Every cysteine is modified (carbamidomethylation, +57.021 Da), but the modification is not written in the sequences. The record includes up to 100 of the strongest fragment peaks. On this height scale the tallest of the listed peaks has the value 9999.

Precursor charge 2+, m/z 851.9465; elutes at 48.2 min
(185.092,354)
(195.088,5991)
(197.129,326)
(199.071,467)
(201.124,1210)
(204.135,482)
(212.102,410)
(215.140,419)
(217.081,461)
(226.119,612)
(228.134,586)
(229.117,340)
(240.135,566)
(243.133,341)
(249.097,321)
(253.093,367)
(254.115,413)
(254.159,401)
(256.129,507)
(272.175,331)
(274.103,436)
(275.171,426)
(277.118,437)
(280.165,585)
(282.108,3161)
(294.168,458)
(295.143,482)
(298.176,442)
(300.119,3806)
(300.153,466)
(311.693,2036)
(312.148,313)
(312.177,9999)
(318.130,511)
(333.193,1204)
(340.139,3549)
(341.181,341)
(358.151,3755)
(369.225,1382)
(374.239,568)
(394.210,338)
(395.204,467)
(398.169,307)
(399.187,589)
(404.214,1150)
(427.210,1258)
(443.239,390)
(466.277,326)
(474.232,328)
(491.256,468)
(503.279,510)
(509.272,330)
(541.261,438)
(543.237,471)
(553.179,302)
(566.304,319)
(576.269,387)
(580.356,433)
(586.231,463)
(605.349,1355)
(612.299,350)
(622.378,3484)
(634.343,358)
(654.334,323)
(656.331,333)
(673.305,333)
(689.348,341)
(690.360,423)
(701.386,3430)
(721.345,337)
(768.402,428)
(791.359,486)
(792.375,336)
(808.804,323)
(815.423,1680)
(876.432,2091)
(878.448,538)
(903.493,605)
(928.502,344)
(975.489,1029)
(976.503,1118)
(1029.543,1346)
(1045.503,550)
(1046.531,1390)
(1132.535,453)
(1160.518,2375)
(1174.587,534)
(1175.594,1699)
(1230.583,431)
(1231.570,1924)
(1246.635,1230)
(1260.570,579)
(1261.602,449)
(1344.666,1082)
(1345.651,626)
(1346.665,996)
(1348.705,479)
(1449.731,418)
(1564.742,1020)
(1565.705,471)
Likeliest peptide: DTTVGSLTINPTVEAGK - 99%
Modifications: none
Chemical formula: C72H123N19O28
Calculated monoisotopic mass: 1701.8785 Da
Mass error: -0.0 ppm
Share of listed intensity explained: 17%
Bond coverage: 10 of 16
Source protein: AAA+ ATPase domain-containing protein (LMXM_08_1000, E9AMH4)
Position in protein: 1131-1147
Organism: Leishmania mexicana
Stretches of unproven order: D1-T2, V4-L7, P11-T12, G16-K17
Identified fragments:
  204.14 y2
  275.17 y3
  404.21 y4
  503.28 y5
  701.39 y7
  815.42 y8
  928.50 y9
  1029.54 y10
  217.08 b2
  318.13 b3
  199.07 b2-H2O
  300.12 b3-H2O
  399.19 b4-H2O
  543.24 b6-H2O
  656.33 b7-H2O

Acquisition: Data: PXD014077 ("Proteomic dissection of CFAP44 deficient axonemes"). The sample comes from Leishmania mexicana MHOM/GT/2001/U1103. Sample conditions: strain: MHOM/GT/2001/U1103 Cas9 T7; material: flagellar skeletons (axonemes) of promastigotes; genotype: parental (Cas9 T7); extract: detergent- and salt-insoluble flagellar skeleton fraction. Peptides were generated by digestion with trypsin. Instrument = Q Exactive; fragmentation = HCD.